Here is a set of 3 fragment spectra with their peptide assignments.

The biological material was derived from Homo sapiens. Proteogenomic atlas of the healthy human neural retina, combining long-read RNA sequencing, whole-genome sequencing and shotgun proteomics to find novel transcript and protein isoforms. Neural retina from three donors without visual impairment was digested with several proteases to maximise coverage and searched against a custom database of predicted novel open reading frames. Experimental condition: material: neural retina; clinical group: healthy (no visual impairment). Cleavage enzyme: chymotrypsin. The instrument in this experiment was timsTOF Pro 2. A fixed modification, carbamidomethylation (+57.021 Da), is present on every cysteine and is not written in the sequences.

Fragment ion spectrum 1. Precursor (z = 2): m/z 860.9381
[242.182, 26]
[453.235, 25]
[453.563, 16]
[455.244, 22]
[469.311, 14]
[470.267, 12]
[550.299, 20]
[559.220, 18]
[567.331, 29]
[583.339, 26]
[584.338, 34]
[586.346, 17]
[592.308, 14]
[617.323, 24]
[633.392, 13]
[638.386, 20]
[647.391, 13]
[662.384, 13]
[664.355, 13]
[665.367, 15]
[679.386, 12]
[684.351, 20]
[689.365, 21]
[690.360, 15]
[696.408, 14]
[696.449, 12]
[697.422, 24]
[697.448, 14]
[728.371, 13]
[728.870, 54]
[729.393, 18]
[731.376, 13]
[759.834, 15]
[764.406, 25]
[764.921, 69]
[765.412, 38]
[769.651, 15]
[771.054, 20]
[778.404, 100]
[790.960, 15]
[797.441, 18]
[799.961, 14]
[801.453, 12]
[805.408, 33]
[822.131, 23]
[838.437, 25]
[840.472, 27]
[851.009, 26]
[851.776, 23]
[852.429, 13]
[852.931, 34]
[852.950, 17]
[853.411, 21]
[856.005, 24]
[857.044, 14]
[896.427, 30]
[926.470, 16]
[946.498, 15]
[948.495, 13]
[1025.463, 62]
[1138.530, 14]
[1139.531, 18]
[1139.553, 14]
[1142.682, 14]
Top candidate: LQNNLIETMQRDVF
Estimated confidence: confident, 99%
Mass error: +0.1 ppm
Matched intensity: 29%
Backbone bonds with an ion: 7 of 13
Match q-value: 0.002
Measured neutral mass: 1719.862 Da
Specificity: one end was not made by the enzyme
Order taken from the database: L1-L5, Q10-D12
Ion assignments:
- 470.27: NLIE internal
- 583.34: b5
- 617.32: y10-H2O 2+
- 664.36: y5
- 679.39: b6-NH3
- 696.41: b6
- 728.87: b12 2+
- 731.38: y12-H2O 2+
- 778.40: b13 2+
- 852.43: parent-NH3 2+
- 896.43: y7
- 926.47: b8
- 1025.46: y8
- 1138.53: y9
- 1139.53: y9 isotope

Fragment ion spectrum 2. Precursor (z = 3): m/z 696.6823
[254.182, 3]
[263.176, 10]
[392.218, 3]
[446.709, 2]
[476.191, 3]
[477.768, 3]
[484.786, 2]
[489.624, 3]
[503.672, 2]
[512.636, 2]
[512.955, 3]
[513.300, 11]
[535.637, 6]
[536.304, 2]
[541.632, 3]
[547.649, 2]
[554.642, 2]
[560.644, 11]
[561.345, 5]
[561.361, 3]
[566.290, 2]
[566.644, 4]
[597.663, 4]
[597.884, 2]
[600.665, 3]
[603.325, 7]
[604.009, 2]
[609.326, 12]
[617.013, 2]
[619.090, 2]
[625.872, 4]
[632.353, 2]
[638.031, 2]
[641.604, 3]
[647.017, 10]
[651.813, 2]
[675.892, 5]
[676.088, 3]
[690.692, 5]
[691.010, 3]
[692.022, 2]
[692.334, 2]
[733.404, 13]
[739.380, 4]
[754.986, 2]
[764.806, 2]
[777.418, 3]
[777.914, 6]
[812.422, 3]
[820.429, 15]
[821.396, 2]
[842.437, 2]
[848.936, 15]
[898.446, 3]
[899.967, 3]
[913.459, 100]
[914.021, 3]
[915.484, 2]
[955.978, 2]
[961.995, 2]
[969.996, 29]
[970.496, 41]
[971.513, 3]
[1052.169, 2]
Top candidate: ARGLDPERIIGATDSSGELM
Estimated confidence: probable, 90%
Mass error: -3.2 ppm
Matched intensity: 58%
Backbone bonds with an ion: 9 of 19
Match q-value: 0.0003
Measured neutral mass: 2087.025 Da
Specificity: one end was not made by the enzyme
Order taken from the database: A1-D5, P6-E7, R8-I10, G11-T13
Ion assignments:
- 513.30: b5
- 561.35: b10 2+
- 675.89: b13 2+
- 690.69: parent-H2O 3+
- 691.01: parent-NH3 3+
- 733.40: b14 2+
- 739.38: b7
- 820.43: b16 2+
- 848.94: b17 2+
- 913.46: b18 2+
- 970.00: b19 2+
- 970.50: b19 2+ isotope

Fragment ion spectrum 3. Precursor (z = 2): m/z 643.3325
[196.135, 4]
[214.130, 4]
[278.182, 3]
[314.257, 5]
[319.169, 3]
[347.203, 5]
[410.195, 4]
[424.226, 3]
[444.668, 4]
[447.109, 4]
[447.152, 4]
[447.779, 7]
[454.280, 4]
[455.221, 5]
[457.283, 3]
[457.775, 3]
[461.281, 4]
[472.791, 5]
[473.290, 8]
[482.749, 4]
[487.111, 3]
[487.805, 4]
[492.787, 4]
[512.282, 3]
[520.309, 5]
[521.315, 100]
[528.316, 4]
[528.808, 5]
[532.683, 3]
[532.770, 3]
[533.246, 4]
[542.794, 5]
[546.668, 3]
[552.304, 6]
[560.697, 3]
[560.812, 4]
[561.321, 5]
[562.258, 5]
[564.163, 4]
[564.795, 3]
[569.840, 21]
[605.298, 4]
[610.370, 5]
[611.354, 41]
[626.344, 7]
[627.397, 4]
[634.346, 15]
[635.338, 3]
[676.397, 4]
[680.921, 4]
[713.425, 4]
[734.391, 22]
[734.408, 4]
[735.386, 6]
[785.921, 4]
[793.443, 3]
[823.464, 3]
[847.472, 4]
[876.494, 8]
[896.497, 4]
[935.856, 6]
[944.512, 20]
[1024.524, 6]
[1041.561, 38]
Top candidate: M(ox)PPPLPTRVDF
Estimated confidence: confident, 99%
Mass error: -2.5 ppm
Matched intensity: 28%
Backbone bonds with an ion: 6 of 10
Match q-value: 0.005
Measured neutral mass: 1284.650 Da
Specificity: one end was not made by the enzyme
Order taken from the database: M1-P2, T7-D10
Ion assignments:
- 319.17: y5 2+
- 424.23: y7 2+
- 454.28: PTRV internal
- 512.28: y9-H2O 2+
- 552.30: b5
- 560.81: b10 2+
- 561.32: y10-NH3 2+
- 634.35: parent-H2O 2+
- 734.39: y6
- 735.39: y6 isotope
- 847.47: y7
- 944.51: y8
- 1024.52: y9-NH3
- 1041.56: y9